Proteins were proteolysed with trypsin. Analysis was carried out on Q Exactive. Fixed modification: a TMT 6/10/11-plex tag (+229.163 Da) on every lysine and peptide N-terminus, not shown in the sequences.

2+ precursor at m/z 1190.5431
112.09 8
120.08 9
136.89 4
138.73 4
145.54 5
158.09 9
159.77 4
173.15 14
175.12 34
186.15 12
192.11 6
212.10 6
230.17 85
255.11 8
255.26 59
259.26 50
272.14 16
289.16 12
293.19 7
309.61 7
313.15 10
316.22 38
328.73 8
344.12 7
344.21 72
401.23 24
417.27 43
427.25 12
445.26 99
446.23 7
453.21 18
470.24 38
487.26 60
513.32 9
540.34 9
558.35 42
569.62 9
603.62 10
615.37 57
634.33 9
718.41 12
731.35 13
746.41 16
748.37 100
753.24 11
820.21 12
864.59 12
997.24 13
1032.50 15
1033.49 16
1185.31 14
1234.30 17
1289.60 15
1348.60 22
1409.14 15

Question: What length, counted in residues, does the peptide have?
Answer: Residue count: 19.

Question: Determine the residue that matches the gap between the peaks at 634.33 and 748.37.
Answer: The spacing of 114.04 matches asparagine (N), whose residue mass is 114.04.

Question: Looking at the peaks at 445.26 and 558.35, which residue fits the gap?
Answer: A gap of 113.09 fits leucine or isoleucine (L/I), residue mass 113.08.

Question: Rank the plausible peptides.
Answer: NTLGMGNDEQNNDNFPTNR
Match confidence: 0.99
Other contenders: none

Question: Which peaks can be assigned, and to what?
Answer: y1 +R at 175.12; y2 +N at 289.16; y4 +PT at 487.26; y5 +F at 634.33; y6 +N at 748.37; b1 +N at 344.21; b2 +T at 445.26; b3 +L at 558.35; b4 +G at 615.37; b5 +M at 746.41; b8 +GND at 1032.50; b10 +EQ at 1289.60; y1-NH3 at 158.09; y2-NH3 at 272.14; y4-NH3 at 470.24; y6-NH3 at 731.35; b2-H2O at 427.25; b3-H2O at 540.34; a1 at 316.22; a2 at 417.27; a5 at 718.41; int(PTN) at 313.15; int(NND) at 344.12; imm. R-NH3 at 112.09; imm. F at 120.08; intact tag at 230.17